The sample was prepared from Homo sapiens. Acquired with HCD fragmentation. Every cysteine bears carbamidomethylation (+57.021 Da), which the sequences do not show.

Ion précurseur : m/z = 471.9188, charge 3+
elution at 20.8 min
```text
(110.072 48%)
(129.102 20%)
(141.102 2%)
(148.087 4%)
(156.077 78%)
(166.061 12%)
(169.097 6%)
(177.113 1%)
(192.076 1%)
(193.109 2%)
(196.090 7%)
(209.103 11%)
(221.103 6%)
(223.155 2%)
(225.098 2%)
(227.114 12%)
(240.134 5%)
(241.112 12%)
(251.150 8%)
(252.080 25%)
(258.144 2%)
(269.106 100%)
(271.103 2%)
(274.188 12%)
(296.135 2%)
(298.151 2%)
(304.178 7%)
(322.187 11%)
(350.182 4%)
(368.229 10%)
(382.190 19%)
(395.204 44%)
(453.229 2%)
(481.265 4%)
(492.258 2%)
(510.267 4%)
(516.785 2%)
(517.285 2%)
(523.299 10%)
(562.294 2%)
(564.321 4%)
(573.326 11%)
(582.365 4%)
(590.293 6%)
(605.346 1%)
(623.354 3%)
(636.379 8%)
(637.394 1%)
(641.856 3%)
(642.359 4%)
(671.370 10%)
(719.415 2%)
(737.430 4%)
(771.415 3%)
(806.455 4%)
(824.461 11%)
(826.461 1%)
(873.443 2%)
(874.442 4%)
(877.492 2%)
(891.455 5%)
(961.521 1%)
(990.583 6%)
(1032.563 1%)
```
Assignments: 156.077 is y1 +H; 227.114 is y2 +A; 298.151 is y3 +A; 395.204 is y4 +P; 523.299 is y5 +K; 636.379 is y6 +L; 737.430 is y7 +T; 824.461 is y8 +S; 961.521 is y9 +H; 481.265 is y9^2; 1032.563 is y10 +A; 516.785 is y10^2; 573.326 is y11^2 +L; 641.856 is y12^2 +H; 269.106 is b2 +MH; 382.190 is b3 +L; 453.229 is b4 +A; 590.293 is b5 +H; 891.455 is b8 +STL; 209.103 is y2-18; 719.415 is y7-18; 806.455 is y8-18; 564.321 is y11-18^2; 873.443 is b8-18; 241.112 is a2; 562.294 is a5; 141.102 is internal PA-28; 169.097 is internal PA; 223.155 is internal HL-28; 225.098 is internal HS; 240.134 is internal PAA; 251.150 is internal HL; 296.135 is internal AHS; 322.187 is internal HLA; 368.229 is internal KPAA; 110.072 is Imm-H; 517.285 is y10^2 13C; 642.359 is y12^2 13C
Peptide: MHLAHSTLKPAAH
Estimated confidence: very high, 99%
Next best: none in contention
Calculated mass: 1412.7347 Da
Precursor error: -0.1 ppm
Matched intensity: 76%
Protein match: Lymphotoxin-alpha (LTA, P01374)
Protein's organism: Homo sapiens
Observed mass: 1412.735 Da
Order not shown by the fragments: none